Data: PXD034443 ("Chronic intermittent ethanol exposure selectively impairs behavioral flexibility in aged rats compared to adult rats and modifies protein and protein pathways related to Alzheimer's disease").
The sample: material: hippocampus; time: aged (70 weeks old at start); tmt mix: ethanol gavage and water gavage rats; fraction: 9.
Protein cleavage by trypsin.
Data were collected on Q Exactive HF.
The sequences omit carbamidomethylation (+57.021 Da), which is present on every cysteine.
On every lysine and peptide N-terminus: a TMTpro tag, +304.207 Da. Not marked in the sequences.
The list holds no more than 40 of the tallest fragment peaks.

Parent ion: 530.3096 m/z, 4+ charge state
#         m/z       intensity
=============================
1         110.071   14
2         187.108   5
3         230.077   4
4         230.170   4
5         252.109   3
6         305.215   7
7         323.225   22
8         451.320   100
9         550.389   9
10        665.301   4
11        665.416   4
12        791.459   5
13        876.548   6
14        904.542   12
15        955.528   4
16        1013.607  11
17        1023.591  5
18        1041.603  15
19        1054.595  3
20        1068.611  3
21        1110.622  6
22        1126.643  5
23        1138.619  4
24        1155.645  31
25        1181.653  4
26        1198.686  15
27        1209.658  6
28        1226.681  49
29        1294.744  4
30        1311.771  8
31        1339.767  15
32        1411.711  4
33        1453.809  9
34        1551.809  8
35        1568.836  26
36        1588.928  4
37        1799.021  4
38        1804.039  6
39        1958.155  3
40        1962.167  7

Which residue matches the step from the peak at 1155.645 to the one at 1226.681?
The spacing of 71.036 matches alanine (A), whose residue mass is 71.037.

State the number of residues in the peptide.
14 amino acid residues.

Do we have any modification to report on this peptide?
None.

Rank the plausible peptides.
- TGLSQLHNALNDVK (99%)

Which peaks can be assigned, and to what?
110.071 imm(H), 230.077 ND internal, 252.109 HN internal, 305.215 whole tag, 451.320 y1, 550.389 y2, 665.416 y3, 791.459 b5, 876.548 a6, 904.542 b6, 1013.607 a7, 1023.591 b7-H2O, 1041.603 b7, 1138.619 b8-NH3, 1155.645 b8, 1198.686 a9, 1209.658 b9-NH3, 1226.681 b9, 1311.771 a10, 1339.767 b10, 1453.809 b11, 1551.809 b12-NH3, 1568.836 b12

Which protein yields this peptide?
Exocyst complex component 3 (Exoc3, Q62825), residues 70 to 83.

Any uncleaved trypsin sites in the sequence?
No site was missed.

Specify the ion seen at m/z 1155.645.
At m/z 1155.645 the ion is b8, which denotes the first 8 residues (TGLSQLHN), charge 1+.

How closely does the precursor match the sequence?
m/z (calc) = 530.3095; error = +0.1 ppm.